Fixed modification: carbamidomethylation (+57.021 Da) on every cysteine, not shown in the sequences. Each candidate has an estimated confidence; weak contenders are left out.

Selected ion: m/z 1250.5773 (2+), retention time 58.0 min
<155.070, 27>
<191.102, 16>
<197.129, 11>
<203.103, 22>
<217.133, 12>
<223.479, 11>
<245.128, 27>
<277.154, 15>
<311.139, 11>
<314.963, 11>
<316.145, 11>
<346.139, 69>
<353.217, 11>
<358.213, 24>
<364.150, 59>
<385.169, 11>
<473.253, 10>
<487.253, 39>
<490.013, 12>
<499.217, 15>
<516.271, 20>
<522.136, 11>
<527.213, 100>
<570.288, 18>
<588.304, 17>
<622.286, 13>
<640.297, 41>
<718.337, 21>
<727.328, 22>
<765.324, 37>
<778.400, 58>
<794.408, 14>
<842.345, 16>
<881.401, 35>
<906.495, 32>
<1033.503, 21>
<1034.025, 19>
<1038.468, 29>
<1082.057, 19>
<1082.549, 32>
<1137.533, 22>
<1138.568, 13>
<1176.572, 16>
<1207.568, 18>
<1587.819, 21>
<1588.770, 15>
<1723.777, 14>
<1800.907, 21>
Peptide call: DTFYISDPVVGYSDYPFLETTA
Probability: 90%
Modifications: none; Share of listed intensity explained: 57%; Bonds covered: 8 of 21; Neutral mass: 2499.140 Da; Order taken from the database: D1-F3, D7-V9, G11-Y15, P16-T20, T21-A22
Annotation: {"y2": 191.102, "y7": 778.400, "b3": 364.150, "b4": 527.213, "b5": 640.297, "b6": 727.328, "b9": 1038.468, "b10": 1137.533, "y5-H2O": 516.271, "b3-H2O": 346.139, "b5-H2O": 622.286, "a4": 499.217, "internal PV": 197.129, "internal TT": 203.103, "internal PF-CO": 217.133, "internal PF": 245.128, "internal YI": 277.154, "internal FY": 311.139, "internal PVVG": 353.217, "internal PFL": 358.213, "internal PFLE": 487.253, "internal PFLET": 588.304}

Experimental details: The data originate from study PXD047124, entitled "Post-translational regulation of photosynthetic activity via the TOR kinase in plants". The analysed material came from Nicotiana benthamiana. Conditions of this sample: material: leaf; treatment: biotin labelling; extract: streptavidin enrichment of biotinylated proteins. Digestion of the proteins employed trypsin. How were the spectra acquired? On Q Exactive, using HCD.